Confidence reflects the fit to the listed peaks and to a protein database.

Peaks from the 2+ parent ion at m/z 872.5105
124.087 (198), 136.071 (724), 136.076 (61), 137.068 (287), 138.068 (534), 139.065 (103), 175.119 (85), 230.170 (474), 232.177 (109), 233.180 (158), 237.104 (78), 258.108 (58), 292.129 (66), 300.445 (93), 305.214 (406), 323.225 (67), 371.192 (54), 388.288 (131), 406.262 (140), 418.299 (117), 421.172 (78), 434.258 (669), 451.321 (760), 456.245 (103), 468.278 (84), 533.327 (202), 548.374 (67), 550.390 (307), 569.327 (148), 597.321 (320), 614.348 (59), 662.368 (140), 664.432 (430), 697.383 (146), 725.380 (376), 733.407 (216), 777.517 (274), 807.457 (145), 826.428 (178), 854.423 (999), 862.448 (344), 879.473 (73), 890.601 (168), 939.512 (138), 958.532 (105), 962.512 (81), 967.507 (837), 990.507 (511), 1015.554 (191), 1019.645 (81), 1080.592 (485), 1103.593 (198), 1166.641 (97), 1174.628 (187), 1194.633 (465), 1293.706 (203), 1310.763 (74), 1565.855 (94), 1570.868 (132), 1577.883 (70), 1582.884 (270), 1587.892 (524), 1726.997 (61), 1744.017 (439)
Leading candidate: [TMTpro]-EYQELLNVK[TMTpro] 99%
Modified residues: a TMTpro tag on the N-terminus and a TMTpro tag on K9 | Calculated mass: 1743.0064 Da | Explained intensity: 55% | Bond coverage: 8 of 8 | Protein match: Peripherin (PRPH, P41219) | Location: 378-386 | Observed mass: 1743.006 Da | Order taken from the database: none
Ion assignments:
ion	m/z
y1	451.321
y2	550.390
y3	664.432
y4	777.517
y5	890.601
y6	1019.645
y8	1310.763
b1	434.258
b2	597.321
b3	725.380
b4	854.423
b5	967.507
b6	1080.592
b7	1194.633
b8	1293.706
a1	406.262
a2	569.327
a3	697.383
a4	826.428
a5	939.512
a7	1166.641
p	1744.017
QE internal	258.108
YQ internal	292.129
QEL internal	371.192
YQE internal	421.172
imm(Y)	136.076
cleaved tag	305.214

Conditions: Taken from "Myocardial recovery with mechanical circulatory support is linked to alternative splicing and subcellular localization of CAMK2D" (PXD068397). Sampled organism(s): Homo sapiens. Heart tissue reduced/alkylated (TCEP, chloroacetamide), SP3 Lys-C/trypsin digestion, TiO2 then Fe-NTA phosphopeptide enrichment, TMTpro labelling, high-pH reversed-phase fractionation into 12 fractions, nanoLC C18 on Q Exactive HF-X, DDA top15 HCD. Enzyme: trypsin. Spectrometer: Q Exactive HF-X. The software merged each recognised isotope cluster into one peak at charge 1.